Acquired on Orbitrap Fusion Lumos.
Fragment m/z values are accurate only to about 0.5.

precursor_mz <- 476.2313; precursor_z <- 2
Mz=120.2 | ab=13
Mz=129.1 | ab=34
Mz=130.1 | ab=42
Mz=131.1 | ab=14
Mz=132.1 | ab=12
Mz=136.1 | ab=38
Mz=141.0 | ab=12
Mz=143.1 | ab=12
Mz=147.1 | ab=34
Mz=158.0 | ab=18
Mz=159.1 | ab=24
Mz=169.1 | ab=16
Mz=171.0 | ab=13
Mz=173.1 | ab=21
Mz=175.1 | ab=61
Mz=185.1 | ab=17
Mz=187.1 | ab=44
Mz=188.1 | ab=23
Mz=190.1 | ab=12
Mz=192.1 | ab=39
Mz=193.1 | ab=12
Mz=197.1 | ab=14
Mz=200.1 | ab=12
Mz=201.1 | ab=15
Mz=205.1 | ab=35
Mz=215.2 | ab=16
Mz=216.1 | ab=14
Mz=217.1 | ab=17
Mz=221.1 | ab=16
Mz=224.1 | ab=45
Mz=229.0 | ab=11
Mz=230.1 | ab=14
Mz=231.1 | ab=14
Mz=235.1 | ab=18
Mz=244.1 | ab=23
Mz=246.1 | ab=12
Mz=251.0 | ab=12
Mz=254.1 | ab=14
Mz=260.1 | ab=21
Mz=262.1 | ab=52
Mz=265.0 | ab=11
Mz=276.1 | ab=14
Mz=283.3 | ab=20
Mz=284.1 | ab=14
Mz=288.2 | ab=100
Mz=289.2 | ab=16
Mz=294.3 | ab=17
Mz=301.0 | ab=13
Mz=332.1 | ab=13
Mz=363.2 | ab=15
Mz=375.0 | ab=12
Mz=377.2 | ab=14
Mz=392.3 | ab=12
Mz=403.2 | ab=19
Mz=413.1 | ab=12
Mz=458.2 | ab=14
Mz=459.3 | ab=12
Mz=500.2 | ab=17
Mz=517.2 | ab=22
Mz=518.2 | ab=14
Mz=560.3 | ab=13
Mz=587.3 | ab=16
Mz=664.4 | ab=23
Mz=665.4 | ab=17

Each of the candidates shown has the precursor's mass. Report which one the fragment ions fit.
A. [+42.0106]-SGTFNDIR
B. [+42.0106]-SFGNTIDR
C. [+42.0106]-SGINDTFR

Answer: A

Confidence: 99%
Assigned peaks:
175.1  y1
288.2  y2
403.2  y3
517.2  y4
664.4  y5
130.1  b1
187.1  b2
500.2  y4-NH3
169.1  b2-H2O
159.1  a2
260.1  a3
120.2  imm F